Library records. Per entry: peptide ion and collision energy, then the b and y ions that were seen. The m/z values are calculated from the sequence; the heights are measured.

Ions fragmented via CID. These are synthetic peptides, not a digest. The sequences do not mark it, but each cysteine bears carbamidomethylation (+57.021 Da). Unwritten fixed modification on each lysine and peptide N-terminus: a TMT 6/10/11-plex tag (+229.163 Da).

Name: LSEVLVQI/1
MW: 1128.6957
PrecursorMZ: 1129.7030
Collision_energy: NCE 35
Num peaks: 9
343.254 1 b1
430.286 2 b2
472.313 1 y4
559.329 20 b3
658.397 31 b4
771.481 74 b5
787.456 1 y7
870.550 100 b6
998.608 83 b7

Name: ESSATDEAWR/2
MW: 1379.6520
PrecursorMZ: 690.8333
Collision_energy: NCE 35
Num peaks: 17
359.213 12 b1
361.198 2 y2
432.235 27 y3
446.245 5 b2
533.277 6 b3
561.278 86 y4
604.314 8 b4
676.305 3 y5
705.362 6 b5
777.353 4 y6
820.389 100 b6
848.390 5 y7
935.422 7 y8
949.431 32 b7
1020.468 32 b8
1022.454 23 y9
1206.548 11 b9

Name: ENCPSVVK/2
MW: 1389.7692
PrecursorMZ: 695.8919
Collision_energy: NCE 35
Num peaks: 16
331.226 11 y4²⁺
359.213 27 b1
376.276 54 y1
379.752 1 y5²⁺
473.256 21 b2
475.344 40 y2
574.413 12 y3
633.286 54 b3
661.445 11 y4
730.339 3 b4
758.497 100 y5
817.371 15 b5
916.440 36 b6
918.528 25 y6
1015.508 51 b7
1032.571 34 y7

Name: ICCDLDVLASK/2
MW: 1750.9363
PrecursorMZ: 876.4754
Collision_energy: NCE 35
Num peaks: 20
343.254 11 b1
376.276 13 y1
463.308 26 y2
503.285 7 b2
534.345 28 y3
647.429 28 y4
663.316 4 b3
746.497 75 y5
778.343 71 b4
861.524 17 y6
891.427 7 b5
974.608 52 y7
1006.453 100 b6
1089.635 9 y8
1105.522 32 b7
1218.606 33 b8
1249.666 9 y9
1289.643 25 b9
1376.675 9 b10
1409.697 32 y10

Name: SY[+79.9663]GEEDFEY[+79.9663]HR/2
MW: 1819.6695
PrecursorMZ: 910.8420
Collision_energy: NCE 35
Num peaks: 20
312.178 4 y2
317.202 3 b1
555.208 19 y3
560.232 4 b2
617.253 3 b3
684.250 4 y4
746.296 17 b4
752.745 4 y10²⁺
823.786 5 b10²⁺
831.319 100 y5
875.339 18 b5
946.345 16 y6
990.365 81 b6
1075.388 5 y7
1137.434 7 b7
1261.452 6 y9
1266.476 18 b8
1504.482 3 y10
1509.506 6 b9
1646.565 8 b10